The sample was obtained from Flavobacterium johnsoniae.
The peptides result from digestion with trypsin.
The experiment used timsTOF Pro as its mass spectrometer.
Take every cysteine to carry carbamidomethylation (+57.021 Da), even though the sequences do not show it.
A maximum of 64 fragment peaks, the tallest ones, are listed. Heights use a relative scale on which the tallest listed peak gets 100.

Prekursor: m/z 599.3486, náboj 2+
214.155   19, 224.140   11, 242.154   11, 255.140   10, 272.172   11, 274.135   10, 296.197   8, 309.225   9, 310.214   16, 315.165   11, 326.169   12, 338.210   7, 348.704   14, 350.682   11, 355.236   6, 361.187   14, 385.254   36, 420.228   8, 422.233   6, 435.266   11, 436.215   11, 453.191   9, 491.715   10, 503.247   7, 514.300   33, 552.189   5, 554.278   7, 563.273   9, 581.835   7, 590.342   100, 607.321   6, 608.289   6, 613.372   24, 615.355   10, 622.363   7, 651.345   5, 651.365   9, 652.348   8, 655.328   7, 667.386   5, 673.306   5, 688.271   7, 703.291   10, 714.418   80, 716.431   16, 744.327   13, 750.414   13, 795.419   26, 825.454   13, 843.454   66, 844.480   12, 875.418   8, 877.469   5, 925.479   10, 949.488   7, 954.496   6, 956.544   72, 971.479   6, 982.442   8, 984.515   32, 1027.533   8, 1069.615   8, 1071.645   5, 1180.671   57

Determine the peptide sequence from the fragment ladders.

The precursor, m/z 599.3486 with charge state 2+, has neutral mass 1196.683 Da.

In the y series, reading runs from the C-terminus and begins at water plus a proton (19.018):
y2 272.172: +253.154 = possibly P + R
y3 385.254: +113.082 = L/I
y4 514.300: +129.046 = E
y5 613.372: +99.072 = V
y6 714.418: +101.046 = T
y7 843.454: +129.036 = E
y8 956.544: +113.090 = L/I
y9 1069.615: +113.071 = L/I
Last y ion to MH+: 128.07 = Q

b fragments, read from the N-terminus, starting with one proton (1.007):
b2 242.154: +241.147 = possibly L/I + Q
b3 355.236: +113.082 = L/I

What the steps support is QLLETVEL[253.154 Da]; they leave the rest open. L is written for L/I.

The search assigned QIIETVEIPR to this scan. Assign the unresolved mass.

253.154 = PR (calculated 253.154)
Calculated mass 1196.676 Da; observed 1196.683 Da.

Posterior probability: 99%
Fragment annotation: 272.172 y(2); 385.254 y(3); 514.300 y(4); 613.372 y(5); 714.418 y(6); 843.454 y(7); 422.233 y(7)++; 956.544 y(8); 1069.615 y(9); 242.154 b(2); 355.236 b(3); 348.704 y(6)-H2O++; 825.454 y(7)-H2O; 224.140 b(2)-H2O; 338.210 b(3)-NH3; 795.419 b(7)-H2O; 214.155 a(2); 590.342 precursor-H2O++